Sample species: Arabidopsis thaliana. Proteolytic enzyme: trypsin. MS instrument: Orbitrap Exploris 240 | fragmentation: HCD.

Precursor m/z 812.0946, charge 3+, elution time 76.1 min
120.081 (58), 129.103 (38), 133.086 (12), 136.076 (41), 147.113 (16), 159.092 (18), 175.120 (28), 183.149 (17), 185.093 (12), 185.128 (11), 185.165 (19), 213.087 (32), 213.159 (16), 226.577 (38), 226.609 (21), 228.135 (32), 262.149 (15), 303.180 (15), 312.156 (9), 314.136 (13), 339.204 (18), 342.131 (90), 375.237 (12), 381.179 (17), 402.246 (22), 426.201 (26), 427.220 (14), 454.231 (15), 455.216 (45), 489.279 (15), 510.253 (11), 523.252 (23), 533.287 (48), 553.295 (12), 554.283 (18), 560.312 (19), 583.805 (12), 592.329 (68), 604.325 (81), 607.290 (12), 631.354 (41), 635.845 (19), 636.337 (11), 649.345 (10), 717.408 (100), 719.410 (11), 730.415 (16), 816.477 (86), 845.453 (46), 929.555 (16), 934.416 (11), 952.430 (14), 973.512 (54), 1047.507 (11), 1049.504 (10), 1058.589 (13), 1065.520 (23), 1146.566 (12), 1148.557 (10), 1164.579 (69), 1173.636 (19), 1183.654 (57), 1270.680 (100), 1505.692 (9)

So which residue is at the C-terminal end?
It is arginine (R).

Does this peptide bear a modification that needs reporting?
No, none.

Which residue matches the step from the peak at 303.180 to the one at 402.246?
The difference is 99.066, which corresponds to valine (V), residue mass 99.068.

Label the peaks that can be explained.
120.081 is Imm-F; 175.120 is y1; 185.093 is internal PD-CO; 185.128 is internal IA; 185.165 is internal LV-CO; 213.087 is internal PD; 213.159 is internal LV; 228.135 is internal VAG; 303.180 is y3; 312.156 is b3-NH3; 342.131 is internal PDE; 402.246 is y4; 455.216 is internal PDEI; 533.287 is y5; 554.283 is internal PDEIV; 604.325 is y6; 607.290 is b5; 635.845 is y12++; 717.408 is y7; 816.477 is y8; 929.555 is y9; 934.416 is b9-H2O; 952.430 is b9; 1047.507 is b10-H2O; 1058.589 is y10; 1065.520 is b10; 1146.566 is b11-H2O; 1164.579 is b11; 1173.636 is y11; 1270.680 is y12; 1505.692 is b14

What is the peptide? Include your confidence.
AKEFMNSGSLVPDEIVIAMVAGR
Estimated confidence: 98%
Other candidates: n/a

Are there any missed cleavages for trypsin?
It contains 1, located after K2.